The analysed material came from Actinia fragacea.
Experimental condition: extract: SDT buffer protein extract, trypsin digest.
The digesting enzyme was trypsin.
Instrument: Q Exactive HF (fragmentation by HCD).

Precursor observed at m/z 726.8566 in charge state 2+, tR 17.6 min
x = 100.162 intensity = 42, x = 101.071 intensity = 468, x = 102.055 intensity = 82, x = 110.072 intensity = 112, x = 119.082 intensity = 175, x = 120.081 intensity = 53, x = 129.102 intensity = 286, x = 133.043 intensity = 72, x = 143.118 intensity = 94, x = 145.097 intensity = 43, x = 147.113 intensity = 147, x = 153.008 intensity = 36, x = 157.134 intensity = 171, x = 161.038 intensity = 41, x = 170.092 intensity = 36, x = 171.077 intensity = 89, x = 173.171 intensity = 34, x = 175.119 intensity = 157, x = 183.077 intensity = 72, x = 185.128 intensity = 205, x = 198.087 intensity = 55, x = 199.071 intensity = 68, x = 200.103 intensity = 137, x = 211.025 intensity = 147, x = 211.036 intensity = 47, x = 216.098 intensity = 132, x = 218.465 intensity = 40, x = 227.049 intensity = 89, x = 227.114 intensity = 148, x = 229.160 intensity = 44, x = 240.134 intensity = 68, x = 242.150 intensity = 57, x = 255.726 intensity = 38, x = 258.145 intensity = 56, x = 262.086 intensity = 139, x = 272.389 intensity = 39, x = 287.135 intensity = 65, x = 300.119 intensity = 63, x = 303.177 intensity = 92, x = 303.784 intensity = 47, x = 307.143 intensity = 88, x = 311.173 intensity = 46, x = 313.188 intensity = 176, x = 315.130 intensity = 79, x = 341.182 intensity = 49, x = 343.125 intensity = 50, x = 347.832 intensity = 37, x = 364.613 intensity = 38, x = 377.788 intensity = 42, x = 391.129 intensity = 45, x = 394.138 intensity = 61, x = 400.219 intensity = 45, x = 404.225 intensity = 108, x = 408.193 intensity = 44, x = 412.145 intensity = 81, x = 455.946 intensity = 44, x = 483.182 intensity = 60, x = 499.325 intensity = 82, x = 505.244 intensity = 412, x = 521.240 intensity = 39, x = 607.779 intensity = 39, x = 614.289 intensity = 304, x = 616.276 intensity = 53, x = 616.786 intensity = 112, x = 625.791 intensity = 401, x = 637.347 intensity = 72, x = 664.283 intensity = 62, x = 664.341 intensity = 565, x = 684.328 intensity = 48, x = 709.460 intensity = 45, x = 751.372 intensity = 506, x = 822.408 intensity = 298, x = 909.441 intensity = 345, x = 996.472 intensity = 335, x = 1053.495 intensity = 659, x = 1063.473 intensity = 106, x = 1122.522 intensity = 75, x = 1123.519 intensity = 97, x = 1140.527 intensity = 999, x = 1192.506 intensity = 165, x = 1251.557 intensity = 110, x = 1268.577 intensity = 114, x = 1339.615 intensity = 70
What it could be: {"IAQSGSSASPYTGAR": "99%"}
Error: -1.3 ppm
Share of listed intensity explained: 57%
Bond coverage: 12 of 14
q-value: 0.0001
Labelled peaks: 1140.527 y(12); 1053.495 y(11); 664.341 y(6); 751.372 y(7); 101.071 Imm-Q; 625.791 y(13)-H2O++; 909.441 y(9); 996.472 y(10); 822.408 y(8); 185.128 b(2); 313.188 b(3); 157.134 a(2); 175.119 y(1); 200.103 internal AQ; 216.098 internal QS; 1268.577 y(13); 1251.557 y(13)-NH3; 404.225 y(4); 1123.519 y(12)-H2O isotope; 303.177 y(3); 1122.522 y(12)-H2O; 1339.615 y(14); 287.135 internal AQS; 198.087 internal QS-H2O; 684.328 b(8)-H2O; 400.219 b(4)